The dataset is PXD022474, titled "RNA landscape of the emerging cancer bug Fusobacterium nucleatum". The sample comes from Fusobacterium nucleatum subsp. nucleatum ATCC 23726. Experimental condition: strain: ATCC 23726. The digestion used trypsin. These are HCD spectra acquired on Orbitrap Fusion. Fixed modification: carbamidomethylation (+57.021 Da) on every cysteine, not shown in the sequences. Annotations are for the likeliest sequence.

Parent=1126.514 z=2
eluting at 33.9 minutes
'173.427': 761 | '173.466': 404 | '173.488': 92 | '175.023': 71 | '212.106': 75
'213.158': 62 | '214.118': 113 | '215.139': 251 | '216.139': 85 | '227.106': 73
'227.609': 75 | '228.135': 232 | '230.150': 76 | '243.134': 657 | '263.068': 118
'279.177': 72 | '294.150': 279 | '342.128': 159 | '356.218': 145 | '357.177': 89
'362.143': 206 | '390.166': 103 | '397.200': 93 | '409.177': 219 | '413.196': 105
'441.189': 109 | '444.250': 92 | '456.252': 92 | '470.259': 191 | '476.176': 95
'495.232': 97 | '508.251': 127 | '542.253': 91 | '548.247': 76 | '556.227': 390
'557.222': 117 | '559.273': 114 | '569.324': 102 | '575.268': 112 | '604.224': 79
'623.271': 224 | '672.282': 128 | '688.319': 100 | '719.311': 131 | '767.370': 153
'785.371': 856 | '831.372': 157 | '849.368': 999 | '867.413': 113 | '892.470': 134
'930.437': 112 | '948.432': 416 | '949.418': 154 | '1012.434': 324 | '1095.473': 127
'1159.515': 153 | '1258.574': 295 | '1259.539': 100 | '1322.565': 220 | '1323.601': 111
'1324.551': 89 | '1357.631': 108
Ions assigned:
- 294.150: y2
- 409.177: y3
- 508.251: y4
- 623.271: y5
- 849.368: y7
- 1012.434: y8
- 1159.515: y9
- 1322.565: y10
- 243.134: b2
- 356.218: b3
- 470.259: b4
- 569.324: b5
- 230.150: y2-CH4SO
- 559.273: y5-CH4SO
- 688.319: y6-CH4SO
- 785.371: y7-CH4SO
- 948.432: y8-CH4SO
- 1258.574: y10-CH4SO
- 1357.631: y11-CH4SO
- 215.139: a2
- 342.128: int PED
- 357.177: int EIN
- 390.166: int YPE
- 556.227: int PEDVD
Plausible peptides:
* LEINVDM[Oxidation]VYFYPEDVDM[Oxidation]K: 0.99
Modified residues: oxidation on M7 and oxidation on M17
Theoretical neutral mass: 2251.0065 Da
Bonds covered: 12 of 17
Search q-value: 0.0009
Protein match: Uncharacterized protein (HMPREF0397_1798, D5RF13)
Location: 229-246
Measured neutral mass: 2251.013 Da
Stretches of unproven order: L1-E2, D6-V8, P12-E13, M17-K18